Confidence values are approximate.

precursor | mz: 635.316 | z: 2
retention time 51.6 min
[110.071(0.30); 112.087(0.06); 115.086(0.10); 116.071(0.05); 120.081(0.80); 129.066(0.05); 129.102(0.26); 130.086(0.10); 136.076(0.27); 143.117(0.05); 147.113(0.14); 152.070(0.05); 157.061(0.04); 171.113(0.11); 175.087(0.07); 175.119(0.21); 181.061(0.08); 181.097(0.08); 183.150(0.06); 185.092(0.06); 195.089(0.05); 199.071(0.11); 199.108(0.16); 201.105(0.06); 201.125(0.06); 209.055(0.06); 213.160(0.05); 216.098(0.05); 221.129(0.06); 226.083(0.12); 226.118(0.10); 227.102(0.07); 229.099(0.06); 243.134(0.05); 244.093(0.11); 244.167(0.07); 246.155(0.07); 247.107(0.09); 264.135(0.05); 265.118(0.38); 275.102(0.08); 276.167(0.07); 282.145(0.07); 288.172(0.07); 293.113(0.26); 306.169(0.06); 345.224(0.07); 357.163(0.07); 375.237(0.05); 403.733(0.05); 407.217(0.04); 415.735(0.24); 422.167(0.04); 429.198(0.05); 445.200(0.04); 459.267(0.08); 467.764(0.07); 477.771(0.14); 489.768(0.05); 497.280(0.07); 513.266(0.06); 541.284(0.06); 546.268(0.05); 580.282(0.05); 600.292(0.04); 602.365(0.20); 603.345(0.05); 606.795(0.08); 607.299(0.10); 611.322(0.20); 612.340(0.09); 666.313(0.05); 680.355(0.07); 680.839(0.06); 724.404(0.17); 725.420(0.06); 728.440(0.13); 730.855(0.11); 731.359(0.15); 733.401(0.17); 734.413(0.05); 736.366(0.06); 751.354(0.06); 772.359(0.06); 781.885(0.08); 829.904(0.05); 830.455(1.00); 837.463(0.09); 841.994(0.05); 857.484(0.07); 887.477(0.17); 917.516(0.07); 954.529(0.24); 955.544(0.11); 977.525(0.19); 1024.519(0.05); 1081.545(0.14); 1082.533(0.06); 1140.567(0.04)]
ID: EYFPMQVVTR
Assignment confidence: 99%
Formula: C58H88N14O16S | Intensity explained: 38% | Bonds covered: 8 of 9 | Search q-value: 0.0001 | Protein match: Thimet oligopeptidase (Thop1, Q8C1A5) | Taxon: Mus musculus | Stretches of unproven order: Q6-V7
Ions assigned: 830.455 (y(7)); 120.081 (immonium F); 265.118 (a(2)); 136.076 (immonium Y); 293.113 (b(2)); 415.735 (y(7)++); 175.119 (y(1)); 602.365 (y(5)); 977.525 (y(8)); 733.401 (y(6)); 275.102 (b(2)-H2O); 276.167 (y(2)); 357.163 (internal PMQ); 112.087 (immonium R-NH3); 375.237 (y(3)); 407.217 (y(7)-NH3++); 422.167 (b(3)-H2O); 1140.567 (y(9))

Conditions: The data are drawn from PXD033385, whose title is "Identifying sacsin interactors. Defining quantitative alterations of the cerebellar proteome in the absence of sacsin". Organisms in this study: Homo sapiens and Mus musculus. The sample: strain: C57BL/6; material: cerebellum; genotype: wild type; extract: whole tissue lysate (8 M urea); method: Orbitrap Exploris 480. Digest: trypsin. Fragmentation | HCD.